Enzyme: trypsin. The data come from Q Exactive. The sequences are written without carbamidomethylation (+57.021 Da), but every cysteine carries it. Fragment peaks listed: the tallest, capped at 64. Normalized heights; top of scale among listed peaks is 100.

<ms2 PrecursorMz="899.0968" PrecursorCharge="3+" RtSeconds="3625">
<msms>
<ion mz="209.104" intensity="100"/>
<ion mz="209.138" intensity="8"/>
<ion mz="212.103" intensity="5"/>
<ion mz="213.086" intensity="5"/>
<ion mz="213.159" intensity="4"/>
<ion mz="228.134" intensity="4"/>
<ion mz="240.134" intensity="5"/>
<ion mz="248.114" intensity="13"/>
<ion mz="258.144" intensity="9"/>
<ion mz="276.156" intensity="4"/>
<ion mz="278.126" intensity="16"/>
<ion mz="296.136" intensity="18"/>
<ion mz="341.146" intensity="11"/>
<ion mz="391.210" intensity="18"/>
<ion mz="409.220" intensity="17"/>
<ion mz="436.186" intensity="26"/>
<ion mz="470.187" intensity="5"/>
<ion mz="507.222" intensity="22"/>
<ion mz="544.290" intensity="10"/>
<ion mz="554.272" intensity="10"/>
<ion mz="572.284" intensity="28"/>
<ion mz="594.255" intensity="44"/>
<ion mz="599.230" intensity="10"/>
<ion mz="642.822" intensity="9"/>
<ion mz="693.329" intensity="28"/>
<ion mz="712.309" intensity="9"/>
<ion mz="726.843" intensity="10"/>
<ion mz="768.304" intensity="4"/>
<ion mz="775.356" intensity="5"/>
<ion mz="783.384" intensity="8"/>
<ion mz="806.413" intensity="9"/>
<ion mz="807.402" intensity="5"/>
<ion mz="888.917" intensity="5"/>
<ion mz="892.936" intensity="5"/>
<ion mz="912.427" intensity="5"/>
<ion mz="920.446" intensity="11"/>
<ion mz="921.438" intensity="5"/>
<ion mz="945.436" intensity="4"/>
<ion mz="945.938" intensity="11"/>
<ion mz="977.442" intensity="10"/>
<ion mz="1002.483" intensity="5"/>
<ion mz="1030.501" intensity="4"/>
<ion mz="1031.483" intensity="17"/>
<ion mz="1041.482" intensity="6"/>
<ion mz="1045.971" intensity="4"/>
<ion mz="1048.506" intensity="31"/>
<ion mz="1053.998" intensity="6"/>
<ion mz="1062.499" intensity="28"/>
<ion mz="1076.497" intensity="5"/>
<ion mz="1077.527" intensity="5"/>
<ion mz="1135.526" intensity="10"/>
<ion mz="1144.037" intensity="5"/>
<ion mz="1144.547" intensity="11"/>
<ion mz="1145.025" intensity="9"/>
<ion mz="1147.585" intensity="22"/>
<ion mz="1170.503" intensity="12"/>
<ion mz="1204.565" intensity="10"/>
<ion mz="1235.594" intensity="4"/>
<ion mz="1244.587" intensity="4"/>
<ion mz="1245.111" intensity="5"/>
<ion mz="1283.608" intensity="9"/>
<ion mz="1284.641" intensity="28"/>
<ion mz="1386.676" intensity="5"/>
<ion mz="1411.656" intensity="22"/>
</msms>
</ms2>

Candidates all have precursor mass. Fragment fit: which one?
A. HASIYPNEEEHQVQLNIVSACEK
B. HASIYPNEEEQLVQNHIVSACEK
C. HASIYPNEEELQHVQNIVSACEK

Pick C, HASIYPNEEELQHVQNIVSACEK. Matched fragment ions of the b and y series: 18 for A, 20 for B and 24 for C.

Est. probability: 99%
Peak labels: 209.10 [b2]; 594.26 [y5]; 1048.51 [y9]; 1284.64 [y11]; 1062.50 [y18++]; 572.28 [b5]; 693.33 [y6]; 436.19 [y3]; 1147.59 [y10]; 1411.66 [b12]; 507.22 [y4]; 296.14 [b3]; 391.21 [b4-H2O]; 1031.48 [y9-NH3]; 409.22 [b4]; 278.13 [b3-H2O]; 1170.50 [b10]; 1144.55 [y19++ M+1]; 920.45 [y8]; 341.15 [int(PNE)]; 544.29 [a5]; 599.23 [int(PNEEE)]; 554.27 [b5-H2O]; 1135.53 [y19-NH3++]; 258.14 [y2-H2O]; 806.41 [y7]; 1283.61 [b11]; 642.82 [y11++]; 783.38 [b7]; 1041.48 [b9]; 1054.00 [y18-NH3++]; 1144.04 [y19++]; 912.43 [b8]; 470.19 [int(PNEE)]; 212.10 [int(PN)]; 1030.50 [y9-H2O]; 228.13 [int(VQ)]; 276.16 [y2]; 213.16 [int(IV)]; 1235.59 [y21-NH3++]; 945.44 [b16++]